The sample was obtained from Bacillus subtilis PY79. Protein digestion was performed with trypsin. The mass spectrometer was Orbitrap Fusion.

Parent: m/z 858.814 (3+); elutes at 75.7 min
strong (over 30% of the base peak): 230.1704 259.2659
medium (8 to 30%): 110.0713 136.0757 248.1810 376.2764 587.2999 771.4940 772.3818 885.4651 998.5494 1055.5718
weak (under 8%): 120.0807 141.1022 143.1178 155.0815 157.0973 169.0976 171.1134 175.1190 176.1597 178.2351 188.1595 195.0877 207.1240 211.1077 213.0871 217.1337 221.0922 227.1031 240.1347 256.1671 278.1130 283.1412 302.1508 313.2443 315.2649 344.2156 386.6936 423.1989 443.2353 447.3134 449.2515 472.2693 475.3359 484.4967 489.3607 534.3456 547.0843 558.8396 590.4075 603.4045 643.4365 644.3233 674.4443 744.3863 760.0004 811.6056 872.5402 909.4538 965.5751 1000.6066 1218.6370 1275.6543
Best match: (+229.16)-NQDGQLIGYGLSVQTPANLK(+229.16) (confidence 99%)
Molecular formula: C108[13C]8H190N28[15N]2O35; Matched intensity: 51%; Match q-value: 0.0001; From protein: Uncharacterized N-acetyltransferase YitH (yitH, O06743); Organism: Bacillus subtilis; Neutral mass: 2573.420 Da; Residues whose order the peaks leave open: L11-V13
Peak identities:
- immonium Y, 136.0757
- internal-PA-CO, 141.1022
- internal-IG-CO, 143.1178
- internal-PA, 169.0976
- internal-IG, 171.1134
- internal-GY, 221.0922
- tag ion, 230.1704
- internal-GYG, 278.1130
- internal-PAN, 283.1412
- b1, 344.2156
- y1, 376.2764
- b2, 472.2693
- y2, 489.3607
- b3, 587.2999
- y3, 603.4045
- b4, 644.3233
- y4, 674.4443
- a5, 744.3863
- y5, 771.4940
- b5, 772.3818
- y6, 872.5402
- b6, 885.4651
- b7, 998.5494
- y7, 1000.6066
- b8, 1055.5718
- b9, 1218.6370
- b10, 1275.6543